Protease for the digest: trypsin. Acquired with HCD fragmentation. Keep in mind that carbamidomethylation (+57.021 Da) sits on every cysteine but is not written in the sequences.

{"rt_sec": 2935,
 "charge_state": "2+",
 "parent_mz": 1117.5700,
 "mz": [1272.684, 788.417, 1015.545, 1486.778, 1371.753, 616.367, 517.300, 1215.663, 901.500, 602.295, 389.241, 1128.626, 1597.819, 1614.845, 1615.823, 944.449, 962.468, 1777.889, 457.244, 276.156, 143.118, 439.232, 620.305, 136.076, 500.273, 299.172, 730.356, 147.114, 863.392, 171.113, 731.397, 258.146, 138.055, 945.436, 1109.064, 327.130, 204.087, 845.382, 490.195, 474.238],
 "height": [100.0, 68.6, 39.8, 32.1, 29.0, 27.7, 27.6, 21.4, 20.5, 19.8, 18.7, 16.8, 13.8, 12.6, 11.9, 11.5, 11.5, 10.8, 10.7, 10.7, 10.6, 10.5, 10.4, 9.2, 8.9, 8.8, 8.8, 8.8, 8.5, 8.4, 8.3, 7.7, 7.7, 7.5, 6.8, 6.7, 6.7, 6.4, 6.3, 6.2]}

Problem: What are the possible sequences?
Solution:
  GLQGTYQDVGSLNIGDVQLEK, probability 0.99

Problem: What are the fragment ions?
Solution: y12 (1272.684) | y7 (788.417) | y9 (1015.545) | y14 (1486.778) | y13 (1371.753) | y5 (616.367) | y4 (517.300) | y11 (1215.663) | y8 (901.500) | b6-18 (602.295) | y3 (389.241) | y10 (1128.626) | y15-17 (1597.819) | y15 (1614.845) | b9-18 (944.449) | b9 (962.468) | y16 (1777.889) | b5 (457.244) | y2 (276.156) | a2 (143.118) | b5-18 (439.232) | b6 (620.305) | immonium Y (136.076) | y4-17 (500.273) | b3 (299.172) | b7-18 (730.356) | y1 (147.114) | b8 (863.392) | b2 (171.113) | y6 (731.397) | y2-18 (258.146) | b9-17 (945.436) | p-17^2 (1109.064) | b8-18 (845.382)

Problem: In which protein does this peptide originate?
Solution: B-cell antigen receptor complex-associated protein alpha chain (CD79A, P11912), residues 205 to 225.

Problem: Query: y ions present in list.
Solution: y1, y2, y3, y4, y5, y6, y7, y8, y9, y10, y11, y12, y13, y14, y15 and y16.

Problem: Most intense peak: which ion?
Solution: m/z 1272.684 is labelled y12, which refers to the last 12 residues (GSLNIGDVQLEK), charge 1+.

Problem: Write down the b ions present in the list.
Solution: b2, b3, b5, b6, b8 and b9.